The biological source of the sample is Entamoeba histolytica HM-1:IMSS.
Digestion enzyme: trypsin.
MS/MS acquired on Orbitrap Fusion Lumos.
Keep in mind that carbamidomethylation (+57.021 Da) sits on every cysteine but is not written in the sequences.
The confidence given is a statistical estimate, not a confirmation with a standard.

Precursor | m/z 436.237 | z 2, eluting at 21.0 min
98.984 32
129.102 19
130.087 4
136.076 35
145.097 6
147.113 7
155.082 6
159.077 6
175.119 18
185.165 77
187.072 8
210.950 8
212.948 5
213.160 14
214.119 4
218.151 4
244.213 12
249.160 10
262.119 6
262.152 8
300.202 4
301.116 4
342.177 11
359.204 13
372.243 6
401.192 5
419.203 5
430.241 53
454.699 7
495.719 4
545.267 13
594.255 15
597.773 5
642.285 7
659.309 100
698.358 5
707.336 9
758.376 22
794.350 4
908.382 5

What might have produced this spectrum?
IVNDAPSR [almost certain, 99%]

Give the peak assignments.
159.077	internal DA-28
175.119	y1
185.165	a2
187.072	internal DA
213.160	b2
214.119	internal VN
262.152	y2
301.116	internal NDA
342.177	y3-17
359.204	y3
430.241	y4
545.267	y5
642.285	y6-17
659.309	y6
758.376	y7

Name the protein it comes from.
PH domain-containing protein (EHI_127250, B1N2U3), residues 339 to 346.